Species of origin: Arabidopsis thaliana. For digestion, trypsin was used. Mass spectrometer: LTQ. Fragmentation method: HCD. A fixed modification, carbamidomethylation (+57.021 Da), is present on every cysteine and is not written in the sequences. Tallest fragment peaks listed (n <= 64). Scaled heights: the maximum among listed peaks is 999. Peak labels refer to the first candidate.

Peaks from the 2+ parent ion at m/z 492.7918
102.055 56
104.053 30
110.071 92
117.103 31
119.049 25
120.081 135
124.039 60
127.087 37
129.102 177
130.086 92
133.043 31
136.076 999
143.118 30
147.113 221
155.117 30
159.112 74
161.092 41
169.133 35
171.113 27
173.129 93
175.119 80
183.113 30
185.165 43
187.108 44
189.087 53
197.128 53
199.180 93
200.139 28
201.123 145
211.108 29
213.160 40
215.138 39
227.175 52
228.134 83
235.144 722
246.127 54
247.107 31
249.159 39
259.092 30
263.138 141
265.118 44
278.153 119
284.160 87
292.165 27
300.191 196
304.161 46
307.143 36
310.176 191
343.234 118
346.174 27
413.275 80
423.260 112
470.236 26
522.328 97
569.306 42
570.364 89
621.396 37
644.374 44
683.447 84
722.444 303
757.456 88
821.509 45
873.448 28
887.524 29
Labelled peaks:
y1-H2O+	129.102
y1-NH3+	130.086
imm. Y	136.076
y1+	147.113
int VT-CO	173.129
int VT-H2O	183.113
int VL-CO	185.165
int VT	201.123
int VL	213.160
a2+	235.144
b2+	263.138
y2-H2O+	292.165
int VTV	300.191
y2+	310.176
b3-H2O+	346.174
int TVVL	413.275
y3+	423.260
y4+	522.328
y5+	621.396
y6+	722.444
y7+	821.509
Best hit: YVTVVLYK (very high, 99%)
Mods: none
Mass error: -0.1 ppm
Order not fixed by the main ion series: none